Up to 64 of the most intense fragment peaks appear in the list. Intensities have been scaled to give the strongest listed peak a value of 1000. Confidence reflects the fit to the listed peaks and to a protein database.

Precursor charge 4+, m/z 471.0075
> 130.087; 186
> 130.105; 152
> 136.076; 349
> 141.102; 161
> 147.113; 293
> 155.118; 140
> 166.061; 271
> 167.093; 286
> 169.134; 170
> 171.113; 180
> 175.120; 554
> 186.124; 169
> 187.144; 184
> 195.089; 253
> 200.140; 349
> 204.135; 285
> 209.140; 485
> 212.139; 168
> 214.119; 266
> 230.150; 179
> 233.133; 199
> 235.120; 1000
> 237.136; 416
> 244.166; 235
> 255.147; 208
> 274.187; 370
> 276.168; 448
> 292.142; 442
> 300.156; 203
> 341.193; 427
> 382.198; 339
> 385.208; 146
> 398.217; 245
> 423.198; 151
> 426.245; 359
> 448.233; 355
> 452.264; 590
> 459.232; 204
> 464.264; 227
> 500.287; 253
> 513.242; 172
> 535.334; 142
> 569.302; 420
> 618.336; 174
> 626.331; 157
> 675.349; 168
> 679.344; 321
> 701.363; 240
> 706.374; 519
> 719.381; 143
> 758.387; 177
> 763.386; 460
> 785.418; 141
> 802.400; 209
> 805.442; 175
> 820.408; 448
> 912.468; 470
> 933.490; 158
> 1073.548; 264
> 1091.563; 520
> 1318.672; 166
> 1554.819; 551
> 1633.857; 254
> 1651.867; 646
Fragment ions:
| m/z | ion |
|---|---|
| 130.087 | y1-NH3 |
| 147.113 | y1 |
| 186.124 | y2-H2O |
| 204.135 | y2 |
| 212.139 | b2-H2O |
| 230.150 | b2 |
| 341.193 | y3 |
| 382.198 | y6++ |
| 423.198 | int. HID(+57.02) |
| 448.233 | int. PHVN |
| 464.264 | b4 |
| 513.242 | y4 |
| 618.336 | int. PHVNIG |
| 626.331 | y5 |
| 763.386 | y6 |
| 802.400 | y7-H2O |
| 820.408 | y7 |
| 933.490 | y8 |
| 1073.548 | y10-H2O |
| 1091.563 | y10 |
| 1554.819 | y14 |
| 1633.857 | y15-H2O |
| 1651.867 | y15 |
Proposed sequence: TKPHVNIGTIGHID(+57.02)HGK (35%); TKPHVNIGTIGHIDH(+57.02)GK (30%); TKPHVNIGTIGH(+57.02)IDHGK (5%); something unlisted (30%)
The site of the modification is ambiguous.

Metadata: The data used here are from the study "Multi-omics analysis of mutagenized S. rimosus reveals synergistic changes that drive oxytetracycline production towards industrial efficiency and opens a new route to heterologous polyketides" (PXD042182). Sample from Streptomyces rimosus subsp. rimosus. Experimental condition: material: cells. Digest: trypsin. The peptides were measured on Q Exactive HF. Charge deconvolution was applied to those fragments whose charge was readable.